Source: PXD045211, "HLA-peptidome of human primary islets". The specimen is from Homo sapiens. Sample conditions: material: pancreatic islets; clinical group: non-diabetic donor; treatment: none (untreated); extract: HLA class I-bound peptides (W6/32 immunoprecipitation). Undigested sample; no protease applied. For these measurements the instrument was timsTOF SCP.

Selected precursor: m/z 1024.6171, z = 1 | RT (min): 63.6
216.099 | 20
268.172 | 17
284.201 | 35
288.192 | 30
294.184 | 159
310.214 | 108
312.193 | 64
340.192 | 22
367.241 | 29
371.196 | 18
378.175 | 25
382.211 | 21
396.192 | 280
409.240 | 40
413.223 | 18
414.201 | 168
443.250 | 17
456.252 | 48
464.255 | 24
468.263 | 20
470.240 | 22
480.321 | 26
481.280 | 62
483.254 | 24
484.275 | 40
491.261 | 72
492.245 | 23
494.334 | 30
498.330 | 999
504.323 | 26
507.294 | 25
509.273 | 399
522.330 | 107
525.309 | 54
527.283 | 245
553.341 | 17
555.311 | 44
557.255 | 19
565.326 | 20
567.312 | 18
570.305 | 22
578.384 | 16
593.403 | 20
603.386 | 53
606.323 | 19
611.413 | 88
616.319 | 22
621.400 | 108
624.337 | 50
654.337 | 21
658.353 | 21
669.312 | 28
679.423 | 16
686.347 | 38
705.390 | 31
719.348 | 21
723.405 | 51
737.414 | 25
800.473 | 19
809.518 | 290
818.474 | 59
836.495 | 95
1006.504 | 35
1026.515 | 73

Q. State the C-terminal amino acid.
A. L/I, that is, leucine or isoleucine.

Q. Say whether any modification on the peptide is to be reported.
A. No.

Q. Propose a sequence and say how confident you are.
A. SQPTIPIVGI (confidence 99%)

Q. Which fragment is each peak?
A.
| m/z | ion |
|---|---|
| 498.330 | y5 |
| 509.273 | b5-H2O |
| 809.518 | y8 |
| 527.283 | b5 |
| 414.201 | b4 |
| 294.184 | internal-PTI-H2O |
| 310.214 | internal-PIV |
| 621.400 | internal-PTIPIV |
| 522.330 | internal-PTIPI |
| 836.495 | b8 |
| 611.413 | y6 |
| 312.193 | internal-PTI |
| 818.474 | b8-H2O |
| 624.337 | b6 |
| 409.240 | internal-PTIP |
| 288.192 | y3 |
| 367.241 | internal-PIVG |
| 737.414 | b7 |
| 216.099 | b2 |
| 606.323 | b6-H2O |

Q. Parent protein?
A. HLA class I histocompatibility antigen, A alpha chain (HLA-A, P04439), residues 302 to 311 (not unique: other genes encoding it, 1).

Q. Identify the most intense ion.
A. For m/z 498.330, the assignment is y5: the last 5 residues (PIVGI), charge 1+.

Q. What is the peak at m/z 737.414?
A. What appears at m/z 737.414 is b7, namely the first 7 residues (SQPTIPI), charge 1+.

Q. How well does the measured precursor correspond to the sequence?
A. Referenced to the computed m/z of 1024.6037, the error is +13.1 ppm.